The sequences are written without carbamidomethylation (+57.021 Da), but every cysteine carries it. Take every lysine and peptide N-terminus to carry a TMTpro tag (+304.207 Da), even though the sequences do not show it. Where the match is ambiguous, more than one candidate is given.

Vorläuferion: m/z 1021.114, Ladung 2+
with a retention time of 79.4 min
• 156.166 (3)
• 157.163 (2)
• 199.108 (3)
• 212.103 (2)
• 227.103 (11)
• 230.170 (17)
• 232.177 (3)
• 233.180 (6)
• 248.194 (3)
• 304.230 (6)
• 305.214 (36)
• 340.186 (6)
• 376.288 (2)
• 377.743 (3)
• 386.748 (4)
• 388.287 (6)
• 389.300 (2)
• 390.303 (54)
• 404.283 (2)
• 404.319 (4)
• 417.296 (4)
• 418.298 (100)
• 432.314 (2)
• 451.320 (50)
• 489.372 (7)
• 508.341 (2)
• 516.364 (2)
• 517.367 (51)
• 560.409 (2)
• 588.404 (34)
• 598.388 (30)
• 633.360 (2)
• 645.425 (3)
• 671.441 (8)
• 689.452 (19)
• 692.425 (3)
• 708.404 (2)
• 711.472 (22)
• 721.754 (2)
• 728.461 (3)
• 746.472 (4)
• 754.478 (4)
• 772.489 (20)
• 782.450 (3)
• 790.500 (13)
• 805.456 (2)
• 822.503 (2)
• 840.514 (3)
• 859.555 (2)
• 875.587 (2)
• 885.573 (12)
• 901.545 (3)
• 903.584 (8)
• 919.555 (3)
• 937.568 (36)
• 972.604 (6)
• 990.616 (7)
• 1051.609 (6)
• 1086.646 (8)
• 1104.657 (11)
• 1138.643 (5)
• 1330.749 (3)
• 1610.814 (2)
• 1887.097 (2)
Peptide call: IVATTLSNPELFK
Chance of being right: 99%
Chemical formula: C82[13C]14H159N17[15N]4O26
Share of listed intensity explained: 84%
Cleavages seen: 12 of 12
Observed mass: 2040.213 Da
Identified fragments: 451.320 y1; 598.388 y2; 711.472 y3; 840.514 y4; 937.568 y5; 1051.609 y6; 1138.643 y7; 418.298 b1; 517.367 b2; 588.404 b3; 689.452 b4; 790.500 b5; 903.584 b6; 990.616 b7; 1104.657 b8; 1330.749 b10; 822.503 y4-H2O; 919.555 y5-H2O; 671.441 b4-H2O; 772.489 b5-H2O; 885.573 b6-H2O; 972.604 b7-H2O; 1086.646 b8-H2O; 390.303 a1; 489.372 a2; 560.409 a3; 875.587 a6; 199.108 internal PE-CO; 212.103 internal NP; 227.103 internal PE; 340.186 internal PEL; 305.214 intact tag

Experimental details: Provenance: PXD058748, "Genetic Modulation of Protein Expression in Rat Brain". The sample was prepared from Rattus norvegicus. Conditions of this sample: material: whole brain. Protease: trypsin. The spectra come from Orbitrap Fusion, and fragmentation was by HCD.